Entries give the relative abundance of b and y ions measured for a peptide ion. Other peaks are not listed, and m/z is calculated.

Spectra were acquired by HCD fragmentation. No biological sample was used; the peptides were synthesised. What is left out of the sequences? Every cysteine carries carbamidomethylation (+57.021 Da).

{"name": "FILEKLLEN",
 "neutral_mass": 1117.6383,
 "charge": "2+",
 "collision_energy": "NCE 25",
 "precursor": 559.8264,
 "MZ": [858.49, 261.16, 745.41, 133.06, 986.59, 616.37, 429.75, 857.55, 374.24, 262.10, 744.47, 971.58, 486.29, 488.27, 503.29, 375.19],
 "h": [100, 38, 20, 11, 10, 8, 7, 7, 5, 4, 4, 4, 2, 2, 2, 1],
 "ion": ["y7", "b2", "y6", "y1", "b8", "y5", "y7^2+", "b7", "b3", "y2", "b6", "y8", "y8^2+", "y4", "b4", "y3"]}

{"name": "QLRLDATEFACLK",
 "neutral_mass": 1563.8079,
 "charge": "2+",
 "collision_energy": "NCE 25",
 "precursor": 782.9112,
 "MZ": [1145.59, 1418.71, 626.36, 1305.63, 939.46, 147.11, 260.20, 638.33, 420.23, 927.49, 573.30, 491.26, 1074.56, 537.78, 653.32, 767.38, 1054.49, 398.25],
 "h": [100, 88, 84, 79, 71, 65, 62, 51, 49, 48, 45, 37, 30, 24, 21, 18, 18, 17],
 "ion": ["b10", "b12", "b5", "b11", "y8", "y1", "y2", "y5", "y3", "b8", "b10^2+", "y4", "b9", "b9^2+", "b11^2+", "y6", "y9", "b3"]}

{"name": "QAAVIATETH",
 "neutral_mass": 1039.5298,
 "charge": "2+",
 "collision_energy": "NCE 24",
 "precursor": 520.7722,
 "MZ": [671.34, 558.25, 841.44, 200.10, 487.21, 770.40, 271.14, 156.08, 370.21, 257.12, 336.17, 385.71, 386.17, 912.48, 483.29, 554.33, 885.47],
 "h": [100, 89, 38, 28, 26, 25, 20, 17, 17, 14, 7, 5, 5, 5, 4, 2, 1],
 "ion": ["y6", "y5", "y8", "b2", "y4", "y7", "b3", "y1", "b4", "y2", "y6^2+", "y7^2+", "y3", "y9", "b5", "b6", "b9"]}

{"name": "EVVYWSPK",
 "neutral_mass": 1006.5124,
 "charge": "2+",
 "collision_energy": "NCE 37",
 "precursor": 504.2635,
 "MZ": [244.17, 331.20, 680.34, 517.28, 779.41, 229.12, 147.11, 328.19],
 "h": [100, 67, 40, 30, 25, 20, 17, 2],
 "ion": ["y2", "y3", "y5", "y4", "y6", "b2", "y1", "b3"]}

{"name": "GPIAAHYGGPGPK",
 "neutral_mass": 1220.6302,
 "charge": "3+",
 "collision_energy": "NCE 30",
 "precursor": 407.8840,
 "MZ": [675.35, 406.71, 477.74, 512.28, 155.08, 534.29, 442.22, 812.40, 244.17, 883.44, 398.24, 455.26, 954.48, 824.40, 147.11, 268.17, 301.19, 338.18, 461.23, 384.20, 582.81],
 "h": [100, 97, 74, 66, 60, 50, 34, 23, 18, 16, 15, 12, 7, 6, 5, 4, 4, 3, 3, 2, 2],
 "ion": ["y7", "y8^2+", "y10^2+", "y6", "b2", "y11^2+", "y9^2+", "y8", "y2", "y9", "y4", "y5", "y10", "b9", "y1", "b3", "y3", "y7^2+", "b10^2+", "b8^2+", "y12^2+"]}

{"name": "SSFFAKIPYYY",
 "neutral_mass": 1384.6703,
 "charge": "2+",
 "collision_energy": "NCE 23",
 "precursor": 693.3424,
 "MZ": [1041.54, 781.42, 605.26, 345.14, 182.08, 602.81, 917.48, 1064.55, 1204.60, 846.44, 322.14, 606.31, 540.25, 469.21, 668.34, 718.34, 521.27, 175.07, 439.74, 1211.61, 878.48, 508.21, 532.78],
 "h": [100, 90, 87, 78, 62, 56, 54, 45, 44, 24, 22, 19, 15, 13, 13, 12, 10, 9, 9, 8, 7, 5, 2],
 "ion": ["b9", "b7", "y4", "y2", "y1", "b10^2+", "y7", "y8", "b10", "y6", "b3", "y9^2+", "b5", "b4", "b6", "y5", "b9^2+", "b2", "b8^2+", "y9", "b8", "y3", "y8^2+"]}

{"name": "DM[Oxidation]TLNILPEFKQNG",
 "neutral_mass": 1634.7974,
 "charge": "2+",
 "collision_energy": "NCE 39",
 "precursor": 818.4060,
 "MZ": [263.07, 364.12, 819.40, 446.24, 593.30, 704.33, 318.14, 591.24, 477.20, 932.48, 190.08, 722.35, 1159.61, 817.41],
 "h": [100, 64, 43, 39, 19, 17, 14, 12, 10, 10, 3, 3, 2, 1],
 "ion": ["b2", "b3", "y7", "y4", "y5", "b6", "y3", "b5", "b4", "y8", "y2", "y6", "y10", "b7"]}

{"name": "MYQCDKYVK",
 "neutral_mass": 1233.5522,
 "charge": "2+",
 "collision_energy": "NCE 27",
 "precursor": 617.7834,
 "MZ": [552.26, 940.46, 812.40, 147.11, 470.73, 295.11, 1088.45, 1103.52, 989.39, 537.34, 423.17, 246.18, 409.24, 652.37, 698.23, 826.32, 583.20, 495.20, 544.73],
 "h": [100, 91, 68, 55, 43, 39, 38, 30, 29, 26, 21, 19, 16, 15, 11, 8, 5, 3, 1],
 "ion": ["y8^2+", "y7", "y6", "y1", "y7^2+", "b2", "b8", "y8", "b7", "y4", "b3", "y2", "y3", "y5", "b5", "b6", "b4", "b7^2+", "b8^2+"]}

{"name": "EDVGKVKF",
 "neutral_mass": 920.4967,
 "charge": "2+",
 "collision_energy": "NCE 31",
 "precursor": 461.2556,
 "MZ": [578.37, 166.09, 245.08, 294.18, 677.43, 339.22, 393.25, 756.43, 396.73, 521.34, 378.72, 628.33, 792.46, 289.69, 344.15],
 "h": [100, 73, 67, 56, 27, 26, 25, 21, 18, 13, 9, 9, 9, 7, 7],
 "ion": ["y5", "y1", "b2", "y2", "y6", "y6^2+", "y3", "b7", "y7^2+", "y4", "b7^2+", "b6", "y7", "y5^2+", "b3"]}

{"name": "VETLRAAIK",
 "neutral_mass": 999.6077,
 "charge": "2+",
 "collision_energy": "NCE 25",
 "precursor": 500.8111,
 "MZ": [147.11, 854.51, 229.12, 386.76, 772.50, 451.28, 741.43, 260.20, 371.22, 901.55, 330.17, 671.46, 558.37, 402.27, 427.76, 599.35, 331.23, 335.70, 670.39],
 "h": [100, 82, 62, 61, 53, 38, 37, 24, 22, 14, 8, 8, 7, 6, 6, 4, 3, 3, 3],
 "ion": ["y1", "b8", "b2", "y7^2+", "y7", "y8^2+", "b7", "y2", "b7^2+", "y8", "b3", "y6", "y5", "y4", "b8^2+", "b5", "y3", "b6^2+", "b6"]}

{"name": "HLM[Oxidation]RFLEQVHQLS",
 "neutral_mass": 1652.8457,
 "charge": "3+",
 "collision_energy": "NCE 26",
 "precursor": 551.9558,
 "MZ": [654.34, 718.37, 110.07, 585.81, 536.27, 702.36, 219.13, 251.15, 758.90, 347.19, 106.05, 1170.61, 407.72, 472.24, 484.25, 701.36, 774.91],
 "h": [100, 50, 38, 38, 23, 23, 19, 19, 19, 15, 12, 12, 8, 8, 8, 8, 4],
 "ion": ["b10^2+", "b11^2+", "H immonium", "b9^2+", "b8^2+", "y11^2+", "y2", "b2", "y12^2+", "y3", "y1", "b9", "b6^2+", "b7^2+", "y4", "b5", "b12^2+"]}

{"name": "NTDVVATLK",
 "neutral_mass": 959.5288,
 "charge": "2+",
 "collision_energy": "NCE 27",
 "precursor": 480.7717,
 "MZ": [745.45, 531.35, 216.10, 630.42, 432.28, 147.11, 331.12, 846.49, 361.24, 260.20, 430.19, 423.75, 315.71, 529.26, 600.30],
 "h": [100, 53, 45, 44, 31, 15, 14, 14, 13, 8, 5, 4, 2, 1, 1],
 "ion": ["y7", "y5", "b2", "y6", "y4", "y1", "b3", "y8", "y3", "y2", "b4", "y8^2+", "y6^2+", "b5", "b6"]}

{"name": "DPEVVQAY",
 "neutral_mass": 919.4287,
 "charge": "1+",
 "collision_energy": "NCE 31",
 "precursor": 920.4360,
 "MZ": [342.13, 441.20, 540.27, 739.36, 213.09, 668.33, 182.08, 381.18, 480.25, 253.12],
 "h": [100, 78, 32, 13, 12, 9, 6, 3, 2, 1],
 "ion": ["b3", "b4", "b5", "b7", "b2", "b6", "y1", "y3", "y4", "y2"]}

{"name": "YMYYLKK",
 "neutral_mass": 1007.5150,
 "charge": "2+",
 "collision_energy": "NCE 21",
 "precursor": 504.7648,
 "MZ": [714.42, 295.11, 845.46, 551.36, 147.11, 423.23, 458.17, 275.21, 357.71, 388.29, 621.24, 734.32],
 "h": [100, 37, 20, 16, 10, 6, 6, 5, 4, 4, 3, 3],
 "ion": ["y5", "b2", "y6", "y4", "y1", "y6^2+", "b3", "y2", "y5^2+", "y3", "b4", "b5"]}